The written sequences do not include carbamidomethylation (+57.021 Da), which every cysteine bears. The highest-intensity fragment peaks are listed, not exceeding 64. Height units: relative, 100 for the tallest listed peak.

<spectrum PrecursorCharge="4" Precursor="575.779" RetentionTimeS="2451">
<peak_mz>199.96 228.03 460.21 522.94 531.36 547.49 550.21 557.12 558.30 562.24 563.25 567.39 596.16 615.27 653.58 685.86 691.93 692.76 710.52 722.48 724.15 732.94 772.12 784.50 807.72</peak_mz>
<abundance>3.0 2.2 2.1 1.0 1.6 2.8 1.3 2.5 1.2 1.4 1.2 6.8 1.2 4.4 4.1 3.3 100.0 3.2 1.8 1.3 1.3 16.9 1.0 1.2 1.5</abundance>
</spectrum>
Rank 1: NIDDGTS[Formyl]DRPYSHALVAGIDR 10%; alternatively [Formyl]-NIDDGTSDRPYSHALVAGIDR 10%; alternatively NIDDGTSDRPYS[Formyl]HALVAGIDR 10%; alternatively NIDDGT[Formyl]SDRPYSHALVAGIDR 5%
Measured neutral mass: 2299.087 Da
Peak identities, taking the likeliest candidate: 199.96 a2, 228.03 b2, 460.21 y4, 615.27 y17(3+), 653.58 y18(3+), 691.93 y19(3+)

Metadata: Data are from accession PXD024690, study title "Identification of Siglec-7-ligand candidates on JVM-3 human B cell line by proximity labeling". In terms of species, the sample is from Homo sapiens. Sample conditions: strain: JVM-3; material: cells; treatment: Siglec-7-Fc bait; extract: streptavidin pull-down of proximity-biotinylated proteins. The protease used was trypsin. Acquisition: CID on LTQ Orbitrap Elite. The fragment scans are low resolution (about ±0.5 m/z).